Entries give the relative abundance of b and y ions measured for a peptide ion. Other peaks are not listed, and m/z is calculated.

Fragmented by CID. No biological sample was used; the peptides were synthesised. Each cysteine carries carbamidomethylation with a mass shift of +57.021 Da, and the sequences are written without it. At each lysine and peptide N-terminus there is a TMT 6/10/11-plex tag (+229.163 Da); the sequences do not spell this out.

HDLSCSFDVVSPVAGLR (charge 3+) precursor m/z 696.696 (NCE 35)
#1 288.20|1 "y2"
#2 306.70|1 "y6 2+"
#3 341.69|1 "b4 2+"
#4 345.22|2 "y3"
#5 350.21|2 "y7 2+"
#6 416.26|3 "y4"
#7 421.71|1 "b5 2+"
#8 449.28|18 "y9 2+"
#9 465.22|1 "b6 2+"
#10 506.79|1 "y10 2+"
#11 515.33|2 "y5"
#12 538.76|3 "b7 2+"
#13 580.33|2 "y11 2+"
#14 596.27|78 "b8 2+"
#15 612.38|25 "y6"
#16 623.84|2 "y12 2+"
#17 645.80|100 "b9 2+"
#18 682.37|12 "b4"
#19 738.85|27 "b11 2+"
#20 747.37|2 "y14 2+"
#21 787.38|2 "b12 2+"
#22 798.48|33 "y8"
#23 803.92|2 "y15 2+"
#24 836.91|3 "b13 2+"
#25 842.40|2 "b5"
#26 861.43|1 "y16 2+"
#27 872.43|4 "b14 2+"
#28 897.55|5 "y9"
#29 900.94|3 "b15 2+"
#30 929.43|2 "b6"
#31 957.49|5 "b16 2+"
#32 1012.58|6 "y10"
#33 1191.53|2 "b8"
#34 1290.60|1 "b9"

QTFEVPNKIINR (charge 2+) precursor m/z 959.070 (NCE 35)
#1 358.23|19 "b1"
#2 402.25|3 "y3"
#3 459.28|11 "b2"
#4 515.33|4 "y4"
#5 542.35|5 "y7 2+"
#6 591.88|6 "y8 2+"
#7 606.34|12 "b3"
#8 656.40|1 "y9 2+"
#9 701.91|5 "b8 2+"
#10 729.94|2 "y10 2+"
#11 735.39|81 "b4"
#12 758.45|9 "b9 2+"
#13 780.46|9 "y11 2+"
#14 814.99|12 "b10 2+"
#15 834.46|56 "b5"
#16 872.01|19 "b11 2+"
#17 872.59|26 "y5"
#18 931.51|6 "b6"
#19 986.63|3 "y6"
#20 1045.55|2 "b7"
#21 1083.68|100 "y7"
#22 1182.75|46 "y8"
#23 1311.79|21 "y9"
#24 1402.81|4 "b8"
#25 1458.86|17 "y10"
#26 1515.89|6 "b9"
#27 1559.91|27 "y11"
#28 1628.98|5 "b10"
#29 1743.02|11 "b11"

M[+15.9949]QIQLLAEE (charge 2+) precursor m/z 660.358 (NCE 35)
#1 277.10|22 "y2"
#2 348.14|31 "y3"
#3 461.22|14 "y4"
#4 505.26|4 "b2"
#5 574.31|16 "y5"
#6 618.35|14 "b3"
#7 702.37|10 "y6"
#8 746.41|22 "b4"
#9 815.45|6 "y7"
#10 859.49|39 "b5"
#11 972.57|100 "b6"
#12 1043.61|86 "b7"

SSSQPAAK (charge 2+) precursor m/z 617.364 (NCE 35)
#1 317.20|30 "b1"
#2 376.28|100 "y1"
#3 404.23|31 "b2"
#4 447.31|74 "y2"
#5 459.27|8 "y7 2+"
#6 491.27|54 "b3"
#7 518.35|29 "y3"
#8 615.40|1 "y4"
#9 619.32|5 "b4"
#10 716.38|3 "b5"
#11 743.46|16 "y5"
#12 787.41|25 "b6"
#13 830.49|38 "y6"
#14 858.45|42 "b7"
#15 917.53|38 "y7"

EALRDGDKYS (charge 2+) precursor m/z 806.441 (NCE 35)
#1 359.21|5 "b1"
#2 430.25|4 "b2"
#3 493.76|6 "b7 2+"
#4 535.28|1 "y7 2+"
#5 543.33|4 "b3"
#6 626.37|93 "y3"
#7 627.34|55 "y9 2+"
#8 672.39|16 "b8 2+"
#9 699.44|10 "b4"
#10 741.40|3 "y4"
#11 753.92|31 "b9 2+"
#12 798.42|30 "y5"
#13 814.46|26 "b5"
#14 871.48|2 "b6"
#15 913.45|11 "y6"
#16 986.51|100 "b7"
#17 1069.55|2 "y7"
#18 1253.67|4 "y9"

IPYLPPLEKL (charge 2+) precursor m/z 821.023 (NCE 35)
#1 343.25|39 "b1"
#2 414.77|1 "y5 2+"
#3 440.31|1 "b2"
#4 463.30|10 "y6 2+"
#5 489.36|12 "y2"
#6 519.84|1 "y7 2+"
#7 603.37|10 "b3"
#8 618.40|3 "y3"
#9 649.90|6 "y9 2+"
#10 716.45|40 "b4"
#11 731.49|2 "y4"
#12 755.48|7 "b9 2+"
#13 828.54|5 "y5"
#14 925.59|77 "y6"
#15 1038.68|6 "y7"
#16 1152.69|9 "b8"
#17 1201.74|2 "y8"
#18 1298.79|100 "y9"